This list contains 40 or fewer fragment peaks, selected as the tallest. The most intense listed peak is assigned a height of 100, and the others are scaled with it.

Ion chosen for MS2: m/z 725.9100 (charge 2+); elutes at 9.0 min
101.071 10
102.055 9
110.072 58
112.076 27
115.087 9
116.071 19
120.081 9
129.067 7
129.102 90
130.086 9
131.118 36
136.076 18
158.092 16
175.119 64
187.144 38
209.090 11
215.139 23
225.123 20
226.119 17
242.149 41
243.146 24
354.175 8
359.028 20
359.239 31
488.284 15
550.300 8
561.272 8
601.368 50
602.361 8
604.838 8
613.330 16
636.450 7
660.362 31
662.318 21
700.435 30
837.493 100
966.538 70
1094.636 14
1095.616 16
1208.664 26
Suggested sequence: LQNKEHVIEALR isolated at M+1 (probable, 90%)
Theoretical neutral mass: 1448.8100 Da
Protein's organism: Homo sapiens
Neutral mass: 1449.805 Da (M+1 peak)
Residues whose order the peaks leave open: L1-Q2, A10-L11
Assignments:
101.071 10 Q immonium
102.055 9 E immonium
110.072 58 H immonium
112.076 27 ?
115.087 9 ?
116.071 19 ?
120.081 9 ?
129.067 7 ?
129.102 90 ?
130.086 9 ?
131.118 36 ?
136.076 18 ?
158.092 16 y1-NH3
175.119 64 y1
187.144 38 ?
209.090 11 ?
215.139 23 ?
225.123 20 b2-NH3
226.119 17 ?
242.149 41 b2
243.146 24 int. NK
354.175 8 ?
359.028 20 ?
359.239 31 y3
488.284 15 y4
550.300 8 ?
561.272 8 ?
601.368 50 y5
602.361 8 ?
604.838 8 y10++
613.330 16 b5
636.450 7 ?
660.362 31 y11-NH3++
662.318 21 ?
700.435 30 y6
837.493 100 y7
966.538 70 y8
1094.636 14 y9
1095.616 16 ?
1208.664 26 y10

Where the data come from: The biological source of the sample is Homo sapiens. Sample conditions: material: peripheral blood mononuclear cells; treatment: inflammatory stimulation; extract: cytoplasmic protein fraction; method: Q Exactive, shotgun LC-MS/MS. Protein digestion was performed with trypsin. Ion dissociation was performed by HCD.